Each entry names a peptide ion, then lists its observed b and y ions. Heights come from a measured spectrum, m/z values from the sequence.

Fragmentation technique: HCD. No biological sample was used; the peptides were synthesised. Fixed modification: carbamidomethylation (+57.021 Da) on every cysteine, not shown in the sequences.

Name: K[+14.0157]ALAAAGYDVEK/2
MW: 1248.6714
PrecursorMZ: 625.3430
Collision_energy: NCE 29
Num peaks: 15
147.11 47 y1
214.15 14 b2
276.16 36 y2
375.22 33 y3
398.28 29 b4
438.23 11 b9 2+
469.31 15 b5
490.25 10 y4
540.35 14 b6
781.37 32 y7
852.41 61 y8
875.46 100 b9
974.53 59 b10
1036.53 92 y10
1103.57 67 b11

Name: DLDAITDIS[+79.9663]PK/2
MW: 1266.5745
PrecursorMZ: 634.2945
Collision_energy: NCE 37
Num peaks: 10
147.11 53 y1
229.12 86 b2
244.17 40 y2
344.15 100 b3
415.18 23 b4
524.25 9 y4
740.32 43 y6
853.41 18 y7
924.44 12 y8
1039.47 23 y9

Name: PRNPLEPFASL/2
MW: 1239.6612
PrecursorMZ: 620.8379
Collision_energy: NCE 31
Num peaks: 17
132.10 13 y1
219.13 37 y2
254.16 6 b2
289.67 2 b5 2+
290.17 4 y3
354.20 9 b6 2+
368.20 8 b3
402.72 52 b7 2+
476.26 19 b8 2+
511.77 14 b9 2+
534.29 20 y5
555.29 4 b10 2+
578.34 21 b5
707.38 100 b6
951.50 30 b8
1022.54 31 b9
1109.57 4 b10